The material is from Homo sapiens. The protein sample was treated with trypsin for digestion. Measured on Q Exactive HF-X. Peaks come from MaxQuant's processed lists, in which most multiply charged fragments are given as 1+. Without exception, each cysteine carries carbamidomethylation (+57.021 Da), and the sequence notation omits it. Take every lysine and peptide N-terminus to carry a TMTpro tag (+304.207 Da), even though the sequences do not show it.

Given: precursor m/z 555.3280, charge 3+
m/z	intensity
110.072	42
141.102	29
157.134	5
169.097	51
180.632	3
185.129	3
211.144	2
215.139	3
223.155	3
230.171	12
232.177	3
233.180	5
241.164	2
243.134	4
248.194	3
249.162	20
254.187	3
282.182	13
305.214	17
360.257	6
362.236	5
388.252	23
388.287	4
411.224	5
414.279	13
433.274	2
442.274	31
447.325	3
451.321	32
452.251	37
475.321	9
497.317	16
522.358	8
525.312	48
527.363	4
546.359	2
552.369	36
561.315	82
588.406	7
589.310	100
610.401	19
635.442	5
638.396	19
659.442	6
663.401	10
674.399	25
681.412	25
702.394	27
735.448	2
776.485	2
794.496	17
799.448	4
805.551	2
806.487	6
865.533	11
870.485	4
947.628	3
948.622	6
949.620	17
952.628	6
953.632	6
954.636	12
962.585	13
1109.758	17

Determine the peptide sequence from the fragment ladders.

The neutral mass is 1662.962 Da for the 3+ precursor at m/z 555.3280.

y-ion series, C-terminus onward, starting at 19.018 (water plus a proton):
y1 451.321: +432.303 = K(+304.21)
y2 552.369: +101.048 = T
y3 681.412: +129.043 = E
y4 794.496: +113.084 = L/I
y5 865.533: +71.037 = A
y6 962.585: +97.052 = P
The gap from the last y ion to the whole peptide (MH+) is 701.38, which corresponds to a gap, not read here

b ions, from the N-terminus, starting at a proton (1.007):
b1 452.251: +451.244 = M(+15.99) with the terminal +304.21
b2 589.310: +137.059 = H
b3 702.394: +113.084 = L/I
b4 799.448: +97.054 = P
b5 870.485: +71.037 = A

The spectrum matches M[+15.9949]HLPALETK, whose calculated mass is 1662.962 Da. Telling L from I takes more than these masses.

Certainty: 0.99
Assigned peaks: {"110.072": "H immonium", "141.102": "int PA-CO", "157.134": "int AL-CO", "169.097": "int PA", "185.129": "int AL", "211.144": "int LP", "215.139": "int LE-CO", "243.134": "int LE", "282.182": "int LPA", "305.214": "intact tag", "411.224": "int PALE", "433.274": "y5++", "451.321": "y1", "452.251": "b1", "525.312": "b2-CH4SO", "552.369": "y2", "561.315": "a2", "589.310": "b2", "638.396": "b3-CH4SO", "663.401": "y3-H2O", "674.399": "a3", "681.412": "y3", "702.394": "b3", "735.448": "b4-CH4SO", "776.485": "y4-H2O", "794.496": "y4", "799.448": "b4", "806.487": "b5-CH4SO", "865.533": "y5", "870.485": "b5", "962.585": "y6"}